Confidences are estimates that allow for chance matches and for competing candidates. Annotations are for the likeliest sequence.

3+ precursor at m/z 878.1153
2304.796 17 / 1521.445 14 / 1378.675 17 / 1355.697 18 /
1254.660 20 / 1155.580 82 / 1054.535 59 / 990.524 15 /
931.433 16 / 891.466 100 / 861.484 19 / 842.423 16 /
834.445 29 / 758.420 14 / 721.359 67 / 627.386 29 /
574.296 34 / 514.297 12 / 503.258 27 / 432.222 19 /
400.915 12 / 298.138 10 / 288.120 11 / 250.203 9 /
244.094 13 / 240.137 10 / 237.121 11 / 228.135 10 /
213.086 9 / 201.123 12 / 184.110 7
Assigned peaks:
y3 +QER	432.22
y4 +A	503.26
y5 +A	574.30
y6 +F	721.36
y7 +L	834.45
y8 +G	891.47
y9 +Y	1054.54
y10 +T	1155.58
y11 +V	1254.66
y12 +T	1355.70
b5	514.30
b6 +I	627.39
b8 +AY	861.48
b9 +E	990.52
b13	1378.68
b2-NH3	240.14
int. SL	201.12
int. ETG	288.12
Best match: KQGSLIAYETGETVTYGLFAAQER
Assignment confidence: 0.99
Molecular formula: C117H182N30O39
Theoretical neutral mass: 2631.3180 Da
Error: +2.3 ppm
Cleavages seen: 14 of 23
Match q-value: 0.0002
Source protein: Large ribosomal subunit assembly factor BipA (typA, B0M938)
Residues: 487-510
Order taken from the database: K1-L5, A7-Y8, T10-E12, Q22-R24

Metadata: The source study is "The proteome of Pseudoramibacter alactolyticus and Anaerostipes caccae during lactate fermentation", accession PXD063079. Species in the dataset: Anaerostipes caccae and Pseudoramibacter alactolyticus. Experimental condition: material: cells; time: mid-exponential phase. The protease used was trypsin. Precursors were fragmented using HCD; instrument: Q Exactive.